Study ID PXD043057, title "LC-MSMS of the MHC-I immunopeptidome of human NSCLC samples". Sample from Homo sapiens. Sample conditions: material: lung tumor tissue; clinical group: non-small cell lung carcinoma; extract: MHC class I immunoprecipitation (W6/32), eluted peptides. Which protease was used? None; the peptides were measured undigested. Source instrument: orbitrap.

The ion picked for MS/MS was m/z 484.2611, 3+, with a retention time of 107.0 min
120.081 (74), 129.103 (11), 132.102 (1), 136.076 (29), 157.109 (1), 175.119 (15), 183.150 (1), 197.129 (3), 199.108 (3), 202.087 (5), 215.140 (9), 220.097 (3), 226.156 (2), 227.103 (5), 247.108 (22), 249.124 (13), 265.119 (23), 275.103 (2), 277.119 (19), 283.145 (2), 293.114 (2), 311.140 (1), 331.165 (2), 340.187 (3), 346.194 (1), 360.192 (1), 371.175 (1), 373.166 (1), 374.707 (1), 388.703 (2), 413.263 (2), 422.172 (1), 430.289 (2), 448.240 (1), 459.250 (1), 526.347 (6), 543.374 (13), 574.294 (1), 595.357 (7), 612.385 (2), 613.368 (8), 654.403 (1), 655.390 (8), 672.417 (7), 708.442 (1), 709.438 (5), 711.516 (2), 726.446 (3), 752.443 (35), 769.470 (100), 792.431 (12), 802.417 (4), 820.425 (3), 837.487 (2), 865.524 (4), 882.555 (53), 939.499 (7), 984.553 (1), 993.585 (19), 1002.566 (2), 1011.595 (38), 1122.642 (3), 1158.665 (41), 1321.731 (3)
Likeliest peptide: EYFELPELVRR
Estimated probability: 99%
Modified residues: none
Formula: C67H103N17O19
Calculated mass: 1449.7616 Da
Cleavages seen: 9 of 10
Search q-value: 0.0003
Species: Homo sapiens
Measured neutral mass: 1449.761 Da
Identified fragments:
F immonium 120.081
Y immonium 136.076
y1-H2O 157.109
y1 175.119
int(PE-CO) 199.108
int(PE) 227.103
int(FE-CO) 249.124
a2 265.119
b2-H2O 275.103
int(FE) 277.119
int(YF-CO) 283.145
b2 293.114
int(YF) 311.140
int(ELP) 340.187
y3-NH3 413.263
b3-H2O 422.172
y3 430.289
y4-NH3 526.347
y4 543.374
int(PELVR) 595.357
y5-H2O 654.403
y5-NH3 655.390
y5 672.417
y6-NH3 752.443
y6 769.470
y7-NH3 865.524
y7 882.555
y8-H2O 993.585
y8 1011.595
y9 1158.665
y10 1321.731